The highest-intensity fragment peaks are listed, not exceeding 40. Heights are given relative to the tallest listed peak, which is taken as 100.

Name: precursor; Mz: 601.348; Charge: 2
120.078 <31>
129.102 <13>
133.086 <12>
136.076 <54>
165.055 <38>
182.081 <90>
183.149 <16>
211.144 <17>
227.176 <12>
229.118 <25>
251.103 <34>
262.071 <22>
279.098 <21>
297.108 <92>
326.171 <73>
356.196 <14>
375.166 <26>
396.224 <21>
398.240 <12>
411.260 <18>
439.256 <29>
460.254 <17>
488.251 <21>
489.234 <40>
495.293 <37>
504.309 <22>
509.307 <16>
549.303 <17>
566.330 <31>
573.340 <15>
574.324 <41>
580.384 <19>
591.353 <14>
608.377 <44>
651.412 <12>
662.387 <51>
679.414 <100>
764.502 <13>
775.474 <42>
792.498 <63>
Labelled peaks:
mz,ion
136.08,imm(Y)
182.08,y1
183.15,a2
211.14,b2
227.18,int(LI)
229.12,int(ID)
279.10,y2-H2O
297.11,y2
356.20,int(ANVA)
396.22,int(PLAN)
398.24,int(LANV)
495.29,int(PLANV)
509.31,b5
566.33,int(PLANVA)
580.38,a6
591.35,b6-NH3
608.38,b6
662.39,b7-NH3
679.41,b7
764.50,a8
775.47,b8-NH3
792.50,b8
Possible identities:
1) LPLANVALIDY (almost certain)
PTMs: none
Calculated monoisotopic mass: 1200.6754 Da
Backbone bonds with an ion: 7 of 10
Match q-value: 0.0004
Protein's organism: Homo sapiens
Residues whose order the peaks leave open: L1-P2, L3-N5

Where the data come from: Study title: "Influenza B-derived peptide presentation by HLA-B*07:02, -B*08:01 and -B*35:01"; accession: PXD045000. This sample is of Homo sapiens origin. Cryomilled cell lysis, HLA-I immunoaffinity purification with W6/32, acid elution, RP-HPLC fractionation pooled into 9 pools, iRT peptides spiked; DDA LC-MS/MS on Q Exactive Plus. Sample details: strain: C1R.B*35:01; material: B-lymphoblastoid cells; genotype: transfected with HLA-B*35:01; treatment: uninfected; extract: HLA class I peptides immunopurified with W6/32 antibody; fraction: pool 6. The experiment did not involve protease digestion of the sample.